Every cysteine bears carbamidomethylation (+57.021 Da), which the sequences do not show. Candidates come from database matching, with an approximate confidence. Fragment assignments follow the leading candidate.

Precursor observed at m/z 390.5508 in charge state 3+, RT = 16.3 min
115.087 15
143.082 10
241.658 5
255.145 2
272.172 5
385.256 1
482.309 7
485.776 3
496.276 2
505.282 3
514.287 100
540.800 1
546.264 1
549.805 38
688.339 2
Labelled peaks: 272.172 -> y2 +PR, 385.256 -> y3 +L, 482.309 -> y4 +P, 241.658 -> y4++, 485.776 -> y9++, 514.287 -> y10++ +G, 549.805 -> y11++ +A, 143.082 -> b2 +AA, 688.339 -> b8, 255.145 -> y2-NH3, 505.282 -> y10-H2O++, 540.800 -> y11-H2O++, 115.087 -> a2
First choice: AAGSRASSPLPR
Conf.: 99%
PTMs: none
Molecular formula: C48H84N18O16
Calculated mass: 1168.6313 Da
Error: -0.6 ppm
Residues whose order the peaks leave open: S4-S8, P11-R12

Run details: Fragmentation | HCD. Origin: chemical peptide synthesis.